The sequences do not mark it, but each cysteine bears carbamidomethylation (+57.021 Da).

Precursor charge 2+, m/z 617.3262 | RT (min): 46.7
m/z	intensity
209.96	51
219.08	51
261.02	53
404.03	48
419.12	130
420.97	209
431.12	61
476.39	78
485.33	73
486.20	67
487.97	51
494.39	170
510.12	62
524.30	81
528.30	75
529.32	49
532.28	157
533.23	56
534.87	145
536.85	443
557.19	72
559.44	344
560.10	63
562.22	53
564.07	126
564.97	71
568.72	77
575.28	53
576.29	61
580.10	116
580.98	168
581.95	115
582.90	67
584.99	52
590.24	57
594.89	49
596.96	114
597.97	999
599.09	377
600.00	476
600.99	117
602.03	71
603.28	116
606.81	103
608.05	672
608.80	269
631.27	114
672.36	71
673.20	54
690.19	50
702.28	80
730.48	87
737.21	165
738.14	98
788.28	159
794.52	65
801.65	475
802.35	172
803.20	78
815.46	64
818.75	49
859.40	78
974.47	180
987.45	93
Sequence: FVQEVVLEDR
Match probability: 99%
Modifications: none | Molecular formula: C55H88N14O18 | Mass error: -1.8 ppm | Share of listed intensity explained: 23% | Bonds covered: 6 of 9 | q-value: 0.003 | Neutral mass: 1232.638 Da | Stretches of unproven order: F1-V2, E8-R10
Peak labels: 419.12 (y3+) | 532.28 (y4+) | 631.27 (y5+) | 730.48 (y6+) | 859.40 (y7+) | 987.45 (y8+) | 494.39 (y8++) | 603.28 (b5+) | 702.28 (b6+) | 815.46 (b7+) | 534.87 (y9-H2O++) | 219.08 (a2+) | 575.28 (a5+) | 608.05 (precursor-H2O++) | 533.23 (y4+ 13C)

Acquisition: Enzyme used for proteolysis: trypsin. Fragmentation was carried out by CID. MS2 resolution: low (0.5 m/z tolerance).